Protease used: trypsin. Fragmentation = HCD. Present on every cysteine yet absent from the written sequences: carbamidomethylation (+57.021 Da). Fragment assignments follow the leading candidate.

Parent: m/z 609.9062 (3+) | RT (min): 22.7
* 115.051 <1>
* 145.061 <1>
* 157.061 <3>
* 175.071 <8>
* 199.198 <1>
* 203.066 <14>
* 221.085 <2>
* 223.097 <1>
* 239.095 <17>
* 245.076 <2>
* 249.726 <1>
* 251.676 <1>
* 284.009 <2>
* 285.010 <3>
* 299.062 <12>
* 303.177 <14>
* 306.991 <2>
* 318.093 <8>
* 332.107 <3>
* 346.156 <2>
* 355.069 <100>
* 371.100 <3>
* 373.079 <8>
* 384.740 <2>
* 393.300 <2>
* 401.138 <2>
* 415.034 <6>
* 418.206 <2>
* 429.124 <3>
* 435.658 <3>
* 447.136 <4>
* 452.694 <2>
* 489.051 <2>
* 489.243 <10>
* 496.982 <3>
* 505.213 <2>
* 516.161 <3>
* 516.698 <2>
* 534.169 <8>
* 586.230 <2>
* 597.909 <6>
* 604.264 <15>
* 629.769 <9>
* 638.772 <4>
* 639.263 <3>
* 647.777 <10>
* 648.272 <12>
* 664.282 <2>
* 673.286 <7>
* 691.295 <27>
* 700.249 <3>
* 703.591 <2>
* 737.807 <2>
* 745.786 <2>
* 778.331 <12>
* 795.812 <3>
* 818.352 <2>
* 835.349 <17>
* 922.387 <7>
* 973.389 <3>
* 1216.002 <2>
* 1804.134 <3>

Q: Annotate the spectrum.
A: y2 +QR = 303.177, y3 +D = 418.206, y4 +A = 489.243, y5 +D = 604.264, y6 +S = 691.295, y6++ = 346.156, y7 +S = 778.331, y8 +G = 835.349, y9 +S = 922.387, y10++ +S = 505.213, y13++ +PST = 647.777, b2 +SD = 203.066, b3 +D = 318.093, b4 +E = 447.136, b5 +S = 534.169, y6-H2O = 673.286, y9-H2O++ = 452.694, y13-H2O++ = 638.772, y13-NH3++ = 639.263, b4-H2O = 429.124, b5-H2O = 516.161, b7-H2O = 700.249, a2 = 175.071, internal SG = 145.061, internal DE = 245.076, internal DES = 332.107

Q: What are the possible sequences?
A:
1. SDDESPSTSSGSSDADQR 99%

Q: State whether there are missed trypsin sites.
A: Missed cleavages: none.

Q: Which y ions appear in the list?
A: y2, y3, y4, y5, y6, y7, y8, y9, y10 and y13.

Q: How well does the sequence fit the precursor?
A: Theoretical m/z 609.9086; mass error -3.9 ppm.

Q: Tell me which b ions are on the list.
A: b2, b3, b4 and b5.